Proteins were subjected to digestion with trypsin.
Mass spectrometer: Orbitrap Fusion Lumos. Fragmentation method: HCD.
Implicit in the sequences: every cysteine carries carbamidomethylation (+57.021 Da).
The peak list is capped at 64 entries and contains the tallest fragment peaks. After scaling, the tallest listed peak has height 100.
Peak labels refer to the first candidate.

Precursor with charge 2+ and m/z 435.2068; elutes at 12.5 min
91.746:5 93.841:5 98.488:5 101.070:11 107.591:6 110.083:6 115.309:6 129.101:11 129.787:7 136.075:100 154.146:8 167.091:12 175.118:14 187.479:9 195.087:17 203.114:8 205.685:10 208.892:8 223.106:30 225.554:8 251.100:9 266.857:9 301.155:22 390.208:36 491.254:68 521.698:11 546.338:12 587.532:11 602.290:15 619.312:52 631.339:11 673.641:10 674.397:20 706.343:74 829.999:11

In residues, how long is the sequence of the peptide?
Residue count: 8.

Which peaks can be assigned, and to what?
y1: 175.118
y4: 390.208
y5: 491.254
y6: 619.312
y7: 706.343
b2: 251.100
y6-NH3: 602.290
y6-H2O 2+: 301.155
a2: 223.106
Imm-Q: 101.070
Imm-Y: 136.075

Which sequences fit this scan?
1. YSQTSAGR: 0.99